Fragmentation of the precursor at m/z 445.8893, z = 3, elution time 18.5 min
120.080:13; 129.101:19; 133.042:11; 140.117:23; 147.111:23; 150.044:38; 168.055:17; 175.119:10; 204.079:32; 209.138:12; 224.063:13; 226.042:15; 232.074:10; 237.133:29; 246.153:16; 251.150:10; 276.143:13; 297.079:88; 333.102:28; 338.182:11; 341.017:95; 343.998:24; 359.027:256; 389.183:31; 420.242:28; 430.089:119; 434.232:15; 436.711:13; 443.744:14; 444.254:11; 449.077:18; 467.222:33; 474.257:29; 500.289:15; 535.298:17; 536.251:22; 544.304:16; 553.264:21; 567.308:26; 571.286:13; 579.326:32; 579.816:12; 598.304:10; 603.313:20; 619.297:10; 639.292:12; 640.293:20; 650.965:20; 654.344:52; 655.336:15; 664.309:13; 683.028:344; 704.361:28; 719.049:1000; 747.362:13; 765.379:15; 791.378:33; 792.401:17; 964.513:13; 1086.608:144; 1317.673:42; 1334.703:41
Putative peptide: HVTESQSFSSVK
Match confidence: high, 90%
Monoisotopic mass: 1334.6466 Da | Precursor mass error: -0.4 ppm | Intensity explained: 9% | Bonds covered: 7 of 11 | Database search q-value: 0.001 | Observed mass: 1334.646 Da
Fragment matches:
147.111  y1 +K
420.242  y4 +SSV
567.308  y5 +F
654.344  y6 +S
237.133  b2 +HV
338.182  b3 +T
467.222  b4 +E
129.101  y1-H2O
765.379  y7-NH3
536.251  b5-H2O
664.309  b6-H2O
209.138  a2
120.080  imm(F)

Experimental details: Species: Drosophila melanogaster. S2 nuclear extract immunoprecipitated with antibody-coupled protein A Sepharose, SDS elution, TCA precipitation, SDC reduction/alkylation, trypsin digestion, SDB-RPS StageTip cleanup; nanoLC C18 reverse phase, Orbitrap Fusion Lumos, DDA with HCD. The sample: strain: S2 cells; material: nuclear extract; extract: immunoprecipitation eluate. Protease used: trypsin. Instrument for these spectra: Orbitrap Fusion Lumos.